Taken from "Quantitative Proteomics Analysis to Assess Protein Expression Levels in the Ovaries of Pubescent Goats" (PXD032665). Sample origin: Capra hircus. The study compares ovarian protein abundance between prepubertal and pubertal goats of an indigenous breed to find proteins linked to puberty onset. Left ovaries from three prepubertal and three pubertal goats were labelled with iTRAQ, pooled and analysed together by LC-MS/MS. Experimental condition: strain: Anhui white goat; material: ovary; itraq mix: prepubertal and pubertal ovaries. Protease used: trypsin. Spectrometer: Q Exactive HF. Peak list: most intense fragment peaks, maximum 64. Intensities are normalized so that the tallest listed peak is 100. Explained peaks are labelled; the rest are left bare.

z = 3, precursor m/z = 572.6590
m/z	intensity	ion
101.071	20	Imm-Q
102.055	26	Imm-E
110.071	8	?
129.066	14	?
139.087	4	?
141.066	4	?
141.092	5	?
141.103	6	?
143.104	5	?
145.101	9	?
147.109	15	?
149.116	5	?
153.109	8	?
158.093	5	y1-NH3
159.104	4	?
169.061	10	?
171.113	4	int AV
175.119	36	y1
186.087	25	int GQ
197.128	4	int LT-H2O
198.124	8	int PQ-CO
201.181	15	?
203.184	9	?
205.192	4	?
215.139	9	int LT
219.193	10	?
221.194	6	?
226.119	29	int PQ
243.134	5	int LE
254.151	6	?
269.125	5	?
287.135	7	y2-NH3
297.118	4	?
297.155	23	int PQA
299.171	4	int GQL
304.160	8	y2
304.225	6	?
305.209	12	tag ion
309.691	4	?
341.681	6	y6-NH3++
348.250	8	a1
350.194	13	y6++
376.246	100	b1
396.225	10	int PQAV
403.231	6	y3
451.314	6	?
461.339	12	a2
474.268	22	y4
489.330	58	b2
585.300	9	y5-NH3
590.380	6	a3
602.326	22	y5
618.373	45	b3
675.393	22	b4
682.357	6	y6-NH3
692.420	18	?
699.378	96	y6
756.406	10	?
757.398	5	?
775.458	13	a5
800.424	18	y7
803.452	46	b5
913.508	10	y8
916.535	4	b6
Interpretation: (+304.21)-ALEGQLTPQAVER
Probability correct: 0.99
Calculated monoisotopic mass: 1714.9521 Da | Precursor mass error: +1.8 ppm | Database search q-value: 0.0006 | Residues the ladder does not order: none